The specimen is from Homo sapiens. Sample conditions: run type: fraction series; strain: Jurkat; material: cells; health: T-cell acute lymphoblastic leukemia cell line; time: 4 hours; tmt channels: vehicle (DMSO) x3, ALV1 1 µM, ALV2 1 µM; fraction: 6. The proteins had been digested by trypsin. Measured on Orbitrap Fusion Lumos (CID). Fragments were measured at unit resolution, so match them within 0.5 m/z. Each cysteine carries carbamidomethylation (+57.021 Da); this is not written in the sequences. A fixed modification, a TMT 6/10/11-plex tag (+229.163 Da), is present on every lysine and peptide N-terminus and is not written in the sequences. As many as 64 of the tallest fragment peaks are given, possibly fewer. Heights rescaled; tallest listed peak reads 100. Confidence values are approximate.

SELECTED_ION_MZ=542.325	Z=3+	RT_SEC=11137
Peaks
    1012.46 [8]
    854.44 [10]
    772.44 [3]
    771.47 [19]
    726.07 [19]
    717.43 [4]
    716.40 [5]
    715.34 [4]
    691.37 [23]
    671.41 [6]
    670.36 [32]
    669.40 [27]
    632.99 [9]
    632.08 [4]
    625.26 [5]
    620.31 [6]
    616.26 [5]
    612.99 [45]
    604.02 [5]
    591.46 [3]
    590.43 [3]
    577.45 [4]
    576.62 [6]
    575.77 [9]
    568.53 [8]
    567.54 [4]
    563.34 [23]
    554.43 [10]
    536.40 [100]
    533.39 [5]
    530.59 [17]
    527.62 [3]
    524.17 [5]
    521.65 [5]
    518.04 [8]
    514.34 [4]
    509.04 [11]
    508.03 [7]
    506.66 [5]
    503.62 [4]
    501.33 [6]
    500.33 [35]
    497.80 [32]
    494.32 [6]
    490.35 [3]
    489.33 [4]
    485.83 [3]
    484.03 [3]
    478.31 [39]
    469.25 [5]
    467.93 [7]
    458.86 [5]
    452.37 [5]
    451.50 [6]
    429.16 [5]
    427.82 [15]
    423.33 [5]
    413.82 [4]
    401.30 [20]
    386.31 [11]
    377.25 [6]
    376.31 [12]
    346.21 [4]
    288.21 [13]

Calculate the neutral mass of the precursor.
Taking the proton mass 1.00728 off the m/z and then multiplying by 3 gives 1623.953 Da.

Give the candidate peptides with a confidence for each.
YLNAYTGIVLLR
Confidence: secure
Next best: none found

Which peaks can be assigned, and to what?
536.40 parent-H2O(3+) | 612.99 b9(2+) | 478.31 a2 or b6(2+) | 500.33 y4 | 497.80 b7-H2O(2+) | 670.36 y6 | 669.40 b10(2+) | 563.34 b8(2+) | 691.37 b4 | 401.30 y3 | 771.47 y7 | 726.07 b11(2+) | 427.82 b5(2+) | 288.21 y2 | 386.31 y7(2+) | 554.43 b8-H2O(2+) | 854.44 b5 | 1012.46 b7 | 467.93 y8(2+) | 671.41 y6 M+1 | 620.31 b3 | 501.33 y4 M+1 | 772.44 y7 M+1

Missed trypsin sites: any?
Zero.